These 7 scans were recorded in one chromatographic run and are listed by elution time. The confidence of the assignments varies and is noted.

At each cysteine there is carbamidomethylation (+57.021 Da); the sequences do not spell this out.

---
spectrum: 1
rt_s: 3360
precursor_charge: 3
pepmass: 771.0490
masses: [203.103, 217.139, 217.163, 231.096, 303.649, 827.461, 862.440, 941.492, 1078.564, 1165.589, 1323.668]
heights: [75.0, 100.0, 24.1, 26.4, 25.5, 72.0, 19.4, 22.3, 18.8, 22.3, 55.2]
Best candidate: TEQASAGVMISASHNPALDNGIK
Match confidence: fairly high, 90%
Monoisotopic mass: 2310.1274 Da
Bond coverage: 7 of 22
Protein match: Phosphoglucosamine mutase (glmM, Q8DTC6)
Neutral mass: 2310.125 Da
Matched peaks: 203.103 is a2, 231.096 is b2, 827.461 is y8, 862.440 is y17^2, 941.492 is y9, 1078.564 is y10, 1165.589 is y11, 1323.668 is y13

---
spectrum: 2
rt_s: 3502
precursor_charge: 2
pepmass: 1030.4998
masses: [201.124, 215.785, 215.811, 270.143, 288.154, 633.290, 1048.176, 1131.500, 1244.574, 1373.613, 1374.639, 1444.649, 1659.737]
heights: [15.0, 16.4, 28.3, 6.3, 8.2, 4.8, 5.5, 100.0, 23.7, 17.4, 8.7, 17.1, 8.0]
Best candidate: SLSISQAELPQTGDNNETR
Match confidence: fairly high, 90%
Monoisotopic mass: 2058.9818 Da
Bond coverage: 8 of 18
Protein match: Dextranase (dexA, Q54443)
Neutral mass: 2058.985 Da
Matched peaks: 201.124 is b2, 270.143 is b3-H2O, 288.154 is b3, 633.290 is y5, 1131.500 is y10, 1244.574 is y11, 1373.613 is y12, 1444.649 is y13, 1659.737 is y15

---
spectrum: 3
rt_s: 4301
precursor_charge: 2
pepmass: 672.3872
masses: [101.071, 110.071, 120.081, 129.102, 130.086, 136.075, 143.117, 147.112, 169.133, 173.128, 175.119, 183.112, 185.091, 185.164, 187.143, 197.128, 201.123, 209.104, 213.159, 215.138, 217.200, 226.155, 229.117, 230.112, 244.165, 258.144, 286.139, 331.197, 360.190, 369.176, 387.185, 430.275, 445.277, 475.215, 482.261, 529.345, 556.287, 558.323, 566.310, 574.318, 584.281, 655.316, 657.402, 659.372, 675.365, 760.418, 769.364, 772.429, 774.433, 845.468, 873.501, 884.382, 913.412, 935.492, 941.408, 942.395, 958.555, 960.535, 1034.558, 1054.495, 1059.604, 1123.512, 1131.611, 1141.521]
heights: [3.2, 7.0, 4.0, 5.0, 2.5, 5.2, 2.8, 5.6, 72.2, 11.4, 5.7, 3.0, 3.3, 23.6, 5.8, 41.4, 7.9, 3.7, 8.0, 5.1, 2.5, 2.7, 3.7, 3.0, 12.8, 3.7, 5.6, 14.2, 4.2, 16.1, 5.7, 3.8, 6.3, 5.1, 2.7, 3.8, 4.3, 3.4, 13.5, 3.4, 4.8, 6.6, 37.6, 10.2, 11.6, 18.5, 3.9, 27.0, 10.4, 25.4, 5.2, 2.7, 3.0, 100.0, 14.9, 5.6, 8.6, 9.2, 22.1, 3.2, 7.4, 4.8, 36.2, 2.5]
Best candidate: IVPVYDGAQILR
Match confidence: high, 99%
Monoisotopic mass: 1342.7609 Da
Bond coverage: 7 of 11
Protein match: Alpha-1,4 glucan phosphorylase (IGS65_001035, A0AAX1K3M9)
Neutral mass: 1342.760 Da
Matched peaks: 101.071 is Q immonium, 136.075 is Y immonium, 175.119 is y1, 185.164 is a2, 213.159 is b2, 360.190 is PVY internal, 475.215 is PVYD internal, 529.345 is y4, 566.310 is y10^2, 657.402 is y6, 772.429 is y7, 935.492 is y8, 1034.558 is y9, 1131.611 is y10
Probably mixed in: LDFAHANDGISLTTQVSPK, charge 3, m/z 672.01; its peaks: 147.112 is y1, 229.117 is b2, 244.165 is y2, 331.197 is y3, 558.323 is y5, 584.281 is b5, 655.316 is b6, 659.372 is y6, 760.418 is y7, 769.364 is b7, 873.501 is y8, 884.382 is b8, 941.408 is b9, 960.535 is y9, 1054.495 is b10, 1141.521 is b11

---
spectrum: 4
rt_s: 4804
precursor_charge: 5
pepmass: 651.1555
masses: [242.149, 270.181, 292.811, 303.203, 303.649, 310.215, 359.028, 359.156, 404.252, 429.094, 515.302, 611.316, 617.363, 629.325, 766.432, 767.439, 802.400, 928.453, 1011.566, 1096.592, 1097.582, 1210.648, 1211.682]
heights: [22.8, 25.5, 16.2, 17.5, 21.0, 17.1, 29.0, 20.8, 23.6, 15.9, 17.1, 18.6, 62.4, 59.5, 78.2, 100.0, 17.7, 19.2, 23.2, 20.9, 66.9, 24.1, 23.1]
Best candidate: EGTNKVPLEIKDLPSGVSAEASPTTINVTVGK
Match confidence: low, 60%
Other possibilities: something else (low, 40%)
Neutral mass: 3250.741 Da
Matched peaks: 303.203 is y3, 310.215 is VPL internal, 359.156 is SAEA internal, 404.252 is y4, 515.302 is y10^2, 611.316 is b6-H2O, 617.363 is y6, 629.325 is b6

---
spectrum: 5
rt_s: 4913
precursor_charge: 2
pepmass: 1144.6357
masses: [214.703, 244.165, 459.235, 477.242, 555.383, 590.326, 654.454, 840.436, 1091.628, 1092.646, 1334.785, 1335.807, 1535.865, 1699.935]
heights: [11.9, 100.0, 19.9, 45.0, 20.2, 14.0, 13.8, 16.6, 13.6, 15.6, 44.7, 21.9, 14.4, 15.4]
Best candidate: ANKYLYSNPTASNPLVLVVPK
Match confidence: fairly high, 90%
Monoisotopic mass: 2287.2576 Da
Bond coverage: 7 of 20
Neutral mass: 2287.257 Da
Matched peaks: 244.165 is y2, 459.235 is b4-H2O, 477.242 is b4, 555.383 is y5, 590.326 is b5, 654.454 is y6, 1334.785 is y13, 1535.865 is y15

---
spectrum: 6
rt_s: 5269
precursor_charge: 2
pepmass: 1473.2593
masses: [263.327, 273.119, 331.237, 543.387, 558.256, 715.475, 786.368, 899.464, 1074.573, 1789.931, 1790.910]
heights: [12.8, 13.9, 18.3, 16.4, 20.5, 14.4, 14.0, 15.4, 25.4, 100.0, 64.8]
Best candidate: SGQVDAIDLEKPVAEGYVSQNSDLVLAK
Match confidence: fairly high, 90%
Monoisotopic mass: 2944.5029 Da
Bond coverage: 8 of 27
Protein match: Transporter substrate-binding domain-containing protein (IGS65_004040, A0AAX1K640)
Neutral mass: 2944.504 Da
Matched peaks: 273.119 is b3, 331.237 is y3, 543.387 is y5, 558.256 is b6, 786.368 is b8, 899.464 is b9, 1074.573 is y10, 1789.931 is y17

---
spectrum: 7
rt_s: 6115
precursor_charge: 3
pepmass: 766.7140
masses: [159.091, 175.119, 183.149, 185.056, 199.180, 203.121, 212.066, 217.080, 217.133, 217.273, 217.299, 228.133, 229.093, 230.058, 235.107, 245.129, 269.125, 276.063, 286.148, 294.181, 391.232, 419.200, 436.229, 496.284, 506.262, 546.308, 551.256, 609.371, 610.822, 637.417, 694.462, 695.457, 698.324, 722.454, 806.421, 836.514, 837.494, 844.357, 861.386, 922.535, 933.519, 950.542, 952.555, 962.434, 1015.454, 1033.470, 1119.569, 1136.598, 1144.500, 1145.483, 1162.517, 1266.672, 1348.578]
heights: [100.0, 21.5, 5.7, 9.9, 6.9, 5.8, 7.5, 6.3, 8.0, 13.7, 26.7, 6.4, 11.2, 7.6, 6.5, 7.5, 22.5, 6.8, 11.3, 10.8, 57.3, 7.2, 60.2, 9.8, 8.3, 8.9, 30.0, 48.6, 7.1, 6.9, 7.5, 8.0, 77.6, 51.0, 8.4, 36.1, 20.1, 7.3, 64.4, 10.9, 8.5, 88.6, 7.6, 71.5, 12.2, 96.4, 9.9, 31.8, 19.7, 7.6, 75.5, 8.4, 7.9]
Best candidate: ERPILINNWEATYFDFNR
Match confidence: high, 99%
Monoisotopic mass: 2297.1229 Da
Bond coverage: 13 of 17
Protein match: Alpha-galactosidase (aga, P27756)
Neutral mass: 2297.120 Da
Matched peaks: 159.091 is W immonium, 175.119 is y1, 228.133 is IN internal, 229.093 is NN internal, 269.125 is b2-NH3, 286.148 is b2, 419.200 is y3-NH3, 436.229 is y3, 496.284 is b4, 551.256 is y4, 609.371 is b5, 694.462 is a6, 698.324 is y5, 722.454 is b6, 844.357 is y6-NH3, 861.386 is y6, 933.519 is b8-NH3, 950.542 is b8, 962.434 is y7, 1015.454 is y8-H2O, 1033.470 is y8, 1144.500 is y9-H2O, 1145.483 is y9-NH3, 1162.517 is y9, 1348.578 is y10

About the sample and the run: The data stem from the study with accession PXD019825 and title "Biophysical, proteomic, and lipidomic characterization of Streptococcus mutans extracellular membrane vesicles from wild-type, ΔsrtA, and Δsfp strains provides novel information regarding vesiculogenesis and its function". Organism(s): Streptococcus mutans serotype C. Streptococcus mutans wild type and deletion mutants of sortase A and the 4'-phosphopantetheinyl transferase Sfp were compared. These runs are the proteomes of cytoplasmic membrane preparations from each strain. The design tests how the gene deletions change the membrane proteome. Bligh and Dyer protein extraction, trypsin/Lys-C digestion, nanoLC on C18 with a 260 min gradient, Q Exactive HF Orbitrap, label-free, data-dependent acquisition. The digest was prepared with trypsin. The peptides were measured on Q Exactive HF.